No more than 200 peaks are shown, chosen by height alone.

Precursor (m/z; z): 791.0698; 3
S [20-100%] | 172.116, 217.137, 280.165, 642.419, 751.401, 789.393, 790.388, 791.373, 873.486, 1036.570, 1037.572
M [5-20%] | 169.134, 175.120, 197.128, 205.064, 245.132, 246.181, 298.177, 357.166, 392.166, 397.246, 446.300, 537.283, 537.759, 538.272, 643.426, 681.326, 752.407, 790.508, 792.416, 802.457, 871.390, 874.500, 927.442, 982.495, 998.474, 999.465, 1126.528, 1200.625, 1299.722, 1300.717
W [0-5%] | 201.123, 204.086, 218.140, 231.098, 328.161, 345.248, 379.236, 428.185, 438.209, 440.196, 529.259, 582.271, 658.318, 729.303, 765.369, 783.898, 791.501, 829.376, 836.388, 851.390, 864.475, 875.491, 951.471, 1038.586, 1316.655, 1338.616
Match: MIM[Oxidation]GSVSNHVVNNVAC[Carbamidomethyl]PVTVVK (90%)
Molecular formula: C100H171N29O31S3
Theoretical neutral mass: 2370.1858 Da
Precursor error: +0.7 ppm
Matched intensity: 42%
Backbone bonds with an ion: 10 of 21
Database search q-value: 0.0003
From protein: (thale cress) hypothetical protein (At3g17020, A0A384KJY5)
Species: Arabidopsis thaliana
Neutral mass: 2370.188 Da
Residues the ladder does not order: M1-I2, G4-V10, N12-V14, P17-V18, V21-K22
Peak labels: 217.14 a2, 218.14 a2 isotope, 245.13 b2, 246.18 y2, 280.17 internal PVT-H2O, 298.18 internal PVT, 328.16 internal VNN, 345.25 y3, 392.17 b3, 397.25 internal PVTV, 438.21 internal VSNH, 446.30 y4, 642.42 y6, 643.43 y6 isotope, 658.32 b7-CH4SO, 802.46 y7, 873.49 y8, 1200.63 y11, 1299.72 y12, 1300.72 y12 isotope

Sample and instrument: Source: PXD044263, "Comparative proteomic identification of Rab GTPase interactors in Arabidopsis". The origin of the sample is Arabidopsis thaliana. Recorded for this sample: strain: Col-0; material: roots; treatment: naphthyl acetic acid; dose: 5 µM; time: 3 days after treatment (17 days growth); medium: 0.3x Murashige and Skoog, 1% sucrose, liquid; extract: anti-GFP co-immunoprecipitation of crosslinked microsomes. The protein sample was treated with trypsin for digestion. The peptides were measured on Q Exactive.